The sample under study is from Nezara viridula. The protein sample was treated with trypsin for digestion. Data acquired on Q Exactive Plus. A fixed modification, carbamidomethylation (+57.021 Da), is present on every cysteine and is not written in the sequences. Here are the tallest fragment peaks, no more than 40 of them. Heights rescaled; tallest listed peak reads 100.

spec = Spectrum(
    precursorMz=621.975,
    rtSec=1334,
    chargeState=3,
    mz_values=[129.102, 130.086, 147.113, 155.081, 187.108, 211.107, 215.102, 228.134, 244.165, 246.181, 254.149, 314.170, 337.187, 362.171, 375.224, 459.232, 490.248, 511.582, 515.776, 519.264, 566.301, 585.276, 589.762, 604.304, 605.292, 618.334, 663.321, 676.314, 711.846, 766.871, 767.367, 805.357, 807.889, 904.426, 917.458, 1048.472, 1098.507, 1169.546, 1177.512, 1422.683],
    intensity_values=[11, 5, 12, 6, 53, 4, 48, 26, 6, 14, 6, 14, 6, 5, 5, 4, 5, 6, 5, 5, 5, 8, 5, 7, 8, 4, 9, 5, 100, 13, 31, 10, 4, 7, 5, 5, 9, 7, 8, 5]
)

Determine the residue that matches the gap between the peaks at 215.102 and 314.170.
The interval measures 99.068 and matches valine (V), residue mass 99.068.

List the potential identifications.
DVVQPGVAGHVEGEDEVK
Probability correct: 99%

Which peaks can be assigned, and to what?
711.846 y(14)++, 187.108 a(2)+, 215.102 b(2)+, 767.367 y(15)-NH3++, 228.134 int(VQ), 314.170 b(3)+, 246.181 y(2)+, 766.871 y(15)-H2O++, 147.113 y(1)+, 129.102 y(1)-H2O+, 805.357 y(7)+, 1098.507 y(10)+, 663.321 y(13)++, 585.276 y(11)++, 904.426 y(8)+, 1169.546 y(11)+, 254.149 int(PGV), 155.081 int(PG), 1422.683 y(14)+, 130.086 y(1)-NH3+, 676.314 y(6)+, 375.224 y(3)+, 519.264 int(PGVAGH), 490.248 y(4)+

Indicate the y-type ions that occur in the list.
y1, y2, y3, y4, y6, y7, y8, y10, y11, y13 and y14.

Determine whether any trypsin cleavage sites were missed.
Missed cleavages: none.

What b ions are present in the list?
b2 and b3.

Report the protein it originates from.
Innexin (inx, A0A9P0MS36), residues 87 to 104.